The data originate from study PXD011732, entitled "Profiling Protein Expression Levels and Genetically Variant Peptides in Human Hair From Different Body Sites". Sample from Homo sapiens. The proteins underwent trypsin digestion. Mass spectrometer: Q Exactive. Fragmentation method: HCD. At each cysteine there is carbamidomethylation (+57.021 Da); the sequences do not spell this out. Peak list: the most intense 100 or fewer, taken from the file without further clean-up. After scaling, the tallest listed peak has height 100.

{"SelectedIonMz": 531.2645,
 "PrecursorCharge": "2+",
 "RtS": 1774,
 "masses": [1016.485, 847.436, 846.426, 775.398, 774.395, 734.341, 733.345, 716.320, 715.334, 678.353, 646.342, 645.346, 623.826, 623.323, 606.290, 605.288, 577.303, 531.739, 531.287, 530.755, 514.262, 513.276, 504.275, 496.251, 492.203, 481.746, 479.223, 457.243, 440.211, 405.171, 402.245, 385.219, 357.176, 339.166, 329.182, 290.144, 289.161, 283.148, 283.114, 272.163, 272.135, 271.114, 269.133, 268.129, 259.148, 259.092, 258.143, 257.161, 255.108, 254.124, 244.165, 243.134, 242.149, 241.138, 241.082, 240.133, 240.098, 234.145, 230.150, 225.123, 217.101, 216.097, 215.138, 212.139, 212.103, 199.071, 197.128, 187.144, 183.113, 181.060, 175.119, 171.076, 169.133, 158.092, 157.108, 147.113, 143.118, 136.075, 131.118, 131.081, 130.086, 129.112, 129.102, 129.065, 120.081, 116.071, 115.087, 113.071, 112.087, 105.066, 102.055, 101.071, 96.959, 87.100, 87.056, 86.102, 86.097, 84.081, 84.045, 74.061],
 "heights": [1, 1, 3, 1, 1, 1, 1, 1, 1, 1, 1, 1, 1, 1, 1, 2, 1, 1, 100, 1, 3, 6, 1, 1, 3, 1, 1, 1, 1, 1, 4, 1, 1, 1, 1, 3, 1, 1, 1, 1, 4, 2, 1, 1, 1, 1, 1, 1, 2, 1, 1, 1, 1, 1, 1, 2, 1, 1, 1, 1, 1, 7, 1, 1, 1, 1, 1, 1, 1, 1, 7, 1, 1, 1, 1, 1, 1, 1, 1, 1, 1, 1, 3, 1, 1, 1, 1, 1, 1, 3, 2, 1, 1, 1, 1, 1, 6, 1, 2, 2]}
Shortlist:
1. SQLQISN[Deamidated]N[Deamidated]R: 0.99
Mods: deamidation on N7 and deamidation on N8
Molecular formula: C42H72N14O18
Calculated mass: 1060.5149 Da
Error: -0.4 ppm
Cleavages seen: 7 of 8
Species: Homo sapiens
Ion assignments: y1 (175.12) | y2 (290.14) | y3 (405.17) | y4 (492.20) | y5 (605.29) | y6 (733.35) | y7 (846.43) | b2 (216.10) | b3 (329.18) | b4 (457.24) | y1-H2O (157.11) | y1-NH3 (158.09) | y2-H2O (272.14) | y6-H2O (715.33) | y6-NH3 (716.32) | b2-NH3 (199.07) | b4-NH3 (440.21) | imm(Q-NH3) (84.05) | imm(L/I) (86.10) | imm(Q) (101.07) | imm(R-NH3) (112.09) | imm(R) (129.11) | imm(L/I) isotope (87.10) | b2 isotope (217.10) | y5 isotope (606.29) | y7 isotope (847.44)